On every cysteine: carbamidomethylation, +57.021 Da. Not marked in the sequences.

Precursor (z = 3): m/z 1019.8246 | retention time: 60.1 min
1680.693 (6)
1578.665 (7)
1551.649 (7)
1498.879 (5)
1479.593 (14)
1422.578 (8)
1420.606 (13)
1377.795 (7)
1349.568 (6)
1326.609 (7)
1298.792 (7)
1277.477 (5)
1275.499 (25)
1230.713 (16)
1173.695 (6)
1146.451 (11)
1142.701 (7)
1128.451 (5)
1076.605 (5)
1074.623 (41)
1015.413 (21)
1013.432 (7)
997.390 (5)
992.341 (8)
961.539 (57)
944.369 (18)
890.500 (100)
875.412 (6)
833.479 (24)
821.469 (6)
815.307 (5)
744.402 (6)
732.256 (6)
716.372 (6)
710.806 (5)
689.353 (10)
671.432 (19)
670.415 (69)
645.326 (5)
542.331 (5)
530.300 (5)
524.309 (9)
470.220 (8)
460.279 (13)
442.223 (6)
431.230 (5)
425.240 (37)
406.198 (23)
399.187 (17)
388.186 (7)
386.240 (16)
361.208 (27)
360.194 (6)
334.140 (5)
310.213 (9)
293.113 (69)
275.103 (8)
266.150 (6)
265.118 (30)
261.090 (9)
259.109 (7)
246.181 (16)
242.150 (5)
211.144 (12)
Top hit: EYIPSVDAGCQEAMEFGVLAGYPLVDVK
Certainty: confident, 99%
Theoretical neutral mass: 3056.4511 Da
Explained intensity: 70%
Bonds covered: 18 of 27
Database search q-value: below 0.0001
From protein: Elongation factor G (fusA, Q0RRS4)
Order taken from the database: E1-Y2, P4-V6, D7-A8, G9-E12, P23-L24, V27-K28
Annotated peaks: 211.144 (IP internal), 242.150 (LAG internal), 246.181 (y2+), 261.090 (ME internal), 265.118 (a2+), 275.103 (b2-H2O+), 293.113 (b2+), 310.213 (PLV internal), 334.140 (EFG internal), 361.208 (y3+), 388.186 (b3-H2O+), 399.187 (PSVD internal), 406.198 (b3+), 425.240 (PLVD internal), 431.230 (GYPL internal), 460.279 (y4+), 524.309 (PLVDV internal), 670.415 (y6+), 689.353 (b6+), 833.479 (y7+), 875.412 (b8+), 890.500 (y8+), 961.539 (y9+), 1074.623 (y10+), 1173.695 (y11+), 1230.713 (y12+), 1349.568 (b12+), 1377.795 (y13+), 1420.606 (b13+), 1551.649 (b14+), 1680.693 (b15+)

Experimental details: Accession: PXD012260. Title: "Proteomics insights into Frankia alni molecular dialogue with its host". Taxonomy: Frankia alni ACN14a. Sample details: strain: ACN14a. Protease for the digest: trypsin. The measurements were made on Q Exactive.